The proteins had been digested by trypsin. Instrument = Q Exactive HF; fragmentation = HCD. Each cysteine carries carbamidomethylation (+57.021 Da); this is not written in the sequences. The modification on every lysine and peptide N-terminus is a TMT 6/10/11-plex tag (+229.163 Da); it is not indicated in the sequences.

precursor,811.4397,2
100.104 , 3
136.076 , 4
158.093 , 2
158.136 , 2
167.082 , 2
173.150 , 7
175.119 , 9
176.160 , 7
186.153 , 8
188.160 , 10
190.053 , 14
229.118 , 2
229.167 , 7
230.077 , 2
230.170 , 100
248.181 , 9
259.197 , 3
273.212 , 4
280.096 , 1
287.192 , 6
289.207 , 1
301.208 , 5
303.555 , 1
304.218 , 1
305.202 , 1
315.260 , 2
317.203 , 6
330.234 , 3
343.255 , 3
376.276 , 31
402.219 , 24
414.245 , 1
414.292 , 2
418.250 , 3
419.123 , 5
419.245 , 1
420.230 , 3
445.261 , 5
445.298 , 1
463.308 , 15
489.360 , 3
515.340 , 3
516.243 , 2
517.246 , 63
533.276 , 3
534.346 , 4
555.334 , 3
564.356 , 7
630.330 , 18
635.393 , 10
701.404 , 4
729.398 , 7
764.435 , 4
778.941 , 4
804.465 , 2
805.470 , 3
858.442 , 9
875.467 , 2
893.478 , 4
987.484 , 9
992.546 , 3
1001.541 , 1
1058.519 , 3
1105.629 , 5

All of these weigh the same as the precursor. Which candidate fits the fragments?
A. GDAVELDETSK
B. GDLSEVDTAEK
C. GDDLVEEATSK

The peptide is GDDLVEEATSK (C). Series b and y, matched ions: 6 for A, 3 for B and 16 for C.

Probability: 0.99
Fragment matches: 229.12: int DL, 230.17: tag ion, 259.20: a1, 287.19: b1, 376.28: y1, 402.22: b2, 445.30: y2-H2O, 463.31: y2, 517.25: b3, 564.36: y3, 630.33: b4, 635.39: y4, 701.40: a5, 729.40: b5, 764.44: y5, 858.44: b6, 875.47: y6-H2O, 893.48: y6, 987.48: b7, 992.55: y7, 1058.52: b8, 1105.63: y8